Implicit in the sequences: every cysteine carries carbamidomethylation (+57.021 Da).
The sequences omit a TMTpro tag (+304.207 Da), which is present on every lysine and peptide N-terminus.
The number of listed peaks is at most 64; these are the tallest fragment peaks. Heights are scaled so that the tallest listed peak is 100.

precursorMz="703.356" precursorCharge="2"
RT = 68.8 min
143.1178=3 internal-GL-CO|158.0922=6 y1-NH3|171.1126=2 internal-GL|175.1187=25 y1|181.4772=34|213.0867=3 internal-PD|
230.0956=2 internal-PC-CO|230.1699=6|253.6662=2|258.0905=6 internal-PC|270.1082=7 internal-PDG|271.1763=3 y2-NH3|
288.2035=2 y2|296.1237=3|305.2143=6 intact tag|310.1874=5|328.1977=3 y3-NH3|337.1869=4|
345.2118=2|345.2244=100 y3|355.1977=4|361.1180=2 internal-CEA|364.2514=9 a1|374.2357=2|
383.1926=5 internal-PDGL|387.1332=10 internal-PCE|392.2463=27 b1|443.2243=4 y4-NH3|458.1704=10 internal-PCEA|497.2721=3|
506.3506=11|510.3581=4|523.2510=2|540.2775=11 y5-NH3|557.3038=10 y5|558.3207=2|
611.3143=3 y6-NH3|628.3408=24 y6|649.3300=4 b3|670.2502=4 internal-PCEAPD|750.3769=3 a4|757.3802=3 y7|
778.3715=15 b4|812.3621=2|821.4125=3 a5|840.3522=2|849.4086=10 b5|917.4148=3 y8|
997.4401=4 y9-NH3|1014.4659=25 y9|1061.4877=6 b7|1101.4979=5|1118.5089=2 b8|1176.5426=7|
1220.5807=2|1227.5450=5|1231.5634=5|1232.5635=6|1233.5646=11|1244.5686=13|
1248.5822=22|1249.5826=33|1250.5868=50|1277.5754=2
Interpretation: SPCEAPDGLR
Probability: 99%
Mods: only the fixed ones
Calculated mass: 1404.6992 Da
Protein: Glutamate-rich protein 5 (Erich5, Q8K0S2)
Precursor neutral mass: 1404.697 Da

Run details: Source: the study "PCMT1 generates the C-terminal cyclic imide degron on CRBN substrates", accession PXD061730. Species listed for the study: Homo sapiens and Mus musculus. The sample: run type: fraction series; material: hippocampus; tmt channels: wild type and Crbn knockout mice (4 each); fraction: 10. Proteolysis: trypsin. Spectra were recorded on Orbitrap Eclipse using HCD fragmentation.